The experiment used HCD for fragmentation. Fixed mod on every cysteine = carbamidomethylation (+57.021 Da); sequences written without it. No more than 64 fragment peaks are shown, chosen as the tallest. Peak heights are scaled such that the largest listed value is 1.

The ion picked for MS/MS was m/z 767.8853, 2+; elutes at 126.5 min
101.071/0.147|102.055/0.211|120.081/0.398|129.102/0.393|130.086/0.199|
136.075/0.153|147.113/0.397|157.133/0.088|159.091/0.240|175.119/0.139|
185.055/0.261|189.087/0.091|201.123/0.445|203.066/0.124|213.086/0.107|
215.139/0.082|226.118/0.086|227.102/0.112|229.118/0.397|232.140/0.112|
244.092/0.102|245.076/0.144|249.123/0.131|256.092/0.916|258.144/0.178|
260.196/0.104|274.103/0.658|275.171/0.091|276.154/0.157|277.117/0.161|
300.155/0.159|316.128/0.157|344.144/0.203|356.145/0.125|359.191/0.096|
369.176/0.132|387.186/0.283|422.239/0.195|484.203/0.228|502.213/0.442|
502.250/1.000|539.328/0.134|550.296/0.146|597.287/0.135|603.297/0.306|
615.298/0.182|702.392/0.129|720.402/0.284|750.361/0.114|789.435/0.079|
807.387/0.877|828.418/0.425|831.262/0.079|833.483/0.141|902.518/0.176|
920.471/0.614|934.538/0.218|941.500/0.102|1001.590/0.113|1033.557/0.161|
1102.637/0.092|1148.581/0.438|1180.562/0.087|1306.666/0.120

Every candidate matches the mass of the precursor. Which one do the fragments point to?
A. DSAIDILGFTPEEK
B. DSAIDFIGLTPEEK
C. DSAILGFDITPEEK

Choose A, DSAIDILGFTPEEK.

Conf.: 0.99
Annotation: imm(E) 102.055 | imm(F) 120.081 | y1-H2O 129.102 | y1-NH3 130.086 | y1 147.113 | b2-H2O 185.055 | int(ID-CO) 201.123 | b2 203.066 | int(PE) 227.102 | int(ID) 229.118 | int(FT) 249.123 | b3-H2O 256.092 | y2-H2O 258.144 | b3 274.103 | y2 276.154 | int(AID) 300.155 | int(PEE) 356.145 | a4 359.191 | b4-H2O 369.176 | b4 387.186 | b5-H2O 484.203 | b5 502.213 | y4 502.250 | b6-H2O 597.287 | y5 603.297 | b6 615.298 | y6 750.361 | y7 807.387 | y8 920.471 | y9 1033.557 | y10 1148.581